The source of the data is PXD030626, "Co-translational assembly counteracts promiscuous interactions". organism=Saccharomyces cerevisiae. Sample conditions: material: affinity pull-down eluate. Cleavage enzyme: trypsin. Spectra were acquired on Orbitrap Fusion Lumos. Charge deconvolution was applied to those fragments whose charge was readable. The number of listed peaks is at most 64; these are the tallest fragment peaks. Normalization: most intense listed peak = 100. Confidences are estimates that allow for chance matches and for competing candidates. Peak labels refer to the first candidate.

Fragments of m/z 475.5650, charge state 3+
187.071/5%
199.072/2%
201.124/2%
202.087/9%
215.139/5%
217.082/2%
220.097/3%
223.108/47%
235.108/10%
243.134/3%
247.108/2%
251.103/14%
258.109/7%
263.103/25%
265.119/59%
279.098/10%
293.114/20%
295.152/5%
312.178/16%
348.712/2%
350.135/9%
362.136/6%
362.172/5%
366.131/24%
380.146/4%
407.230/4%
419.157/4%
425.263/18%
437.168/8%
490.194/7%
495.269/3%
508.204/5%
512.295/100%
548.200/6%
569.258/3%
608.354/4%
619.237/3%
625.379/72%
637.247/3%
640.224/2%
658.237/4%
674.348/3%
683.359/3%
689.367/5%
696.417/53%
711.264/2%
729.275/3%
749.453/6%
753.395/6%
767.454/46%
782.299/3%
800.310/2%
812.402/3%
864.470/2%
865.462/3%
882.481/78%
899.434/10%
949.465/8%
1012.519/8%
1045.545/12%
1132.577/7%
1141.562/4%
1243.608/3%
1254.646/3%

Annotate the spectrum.
internal DA 187.071, internal ES-H2O 199.072, internal LS 201.124, internal ES 217.082, internal SY-CO 223.108, internal SY 251.103, internal DAA 258.109, a2 265.119, internal YD 279.098, b2 293.114, y2-NH3 295.152, y2 312.178, y6²⁺ 348.712, internal YDA 350.135, b3-H2O 362.136, internal SYD 366.131, b3 380.146, y3 425.263, internal SYDA 437.168, y4-NH3 495.269, y4 512.295, y5-NH3 608.354, y5 625.379, b5-H2O 640.224, b5 658.237, y6 696.417, b6-H2O 711.264, b6 729.275, y7 767.454, b7-H2O 782.299, b7 800.310, y8-H2O 864.470, y8-NH3 865.462, y8 882.481, y9 1045.545, y10 1132.577, y11-H2O 1243.608

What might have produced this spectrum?
YESYDAALSLHR - very strong

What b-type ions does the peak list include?
b2, b3, b5, b6 and b7.

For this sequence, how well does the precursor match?
The m/z should be 475.5650 in theory, so the error is 0.0 ppm.

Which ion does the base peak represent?
m/z: 512.295 | Ion: y4 | Description: the last 4 residues (SLHR), charge 1+